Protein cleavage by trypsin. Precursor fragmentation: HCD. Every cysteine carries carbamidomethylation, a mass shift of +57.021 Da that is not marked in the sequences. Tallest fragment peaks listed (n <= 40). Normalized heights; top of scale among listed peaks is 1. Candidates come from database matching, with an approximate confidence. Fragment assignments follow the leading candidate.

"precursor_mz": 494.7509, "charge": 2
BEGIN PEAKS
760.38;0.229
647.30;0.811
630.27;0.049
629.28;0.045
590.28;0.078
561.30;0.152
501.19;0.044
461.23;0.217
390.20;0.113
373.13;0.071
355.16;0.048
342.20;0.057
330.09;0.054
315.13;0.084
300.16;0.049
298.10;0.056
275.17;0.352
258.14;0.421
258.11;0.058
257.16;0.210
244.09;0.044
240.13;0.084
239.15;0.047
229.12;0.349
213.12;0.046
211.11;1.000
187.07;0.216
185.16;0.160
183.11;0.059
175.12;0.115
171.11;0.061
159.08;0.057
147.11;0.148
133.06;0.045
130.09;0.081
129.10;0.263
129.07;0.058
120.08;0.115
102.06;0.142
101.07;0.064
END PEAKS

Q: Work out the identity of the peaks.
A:
imm. Q 101.07
a1 102.06
y1-H2O 129.10
y1-NH3 130.09
y1 147.11
internal GE-CO 159.08
internal LG 171.11
internal GE 187.07
b2-H2O 211.11
b2 229.12
internal DQ 244.09
y2-H2O 257.16
internal GEA 258.11
y2-NH3 258.14
y2 275.17
internal LGE 300.16
internal ADQ 315.13
b3 342.20
internal GEAD 373.13
y3 390.20
y4 461.23
y5 590.28
y6-H2O 629.28
y6-NH3 630.27
y6 647.30
y7 760.38

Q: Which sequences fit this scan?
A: [+42.0106]-SVLGEADQK
Probability correct: 0.99

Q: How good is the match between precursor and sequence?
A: Calculation gives m/z 494.7509, hence an error of 0.0 ppm.

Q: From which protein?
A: Alanine--tRNA ligase, cytoplasmic (AARS1, P49588), residues 617 to 625.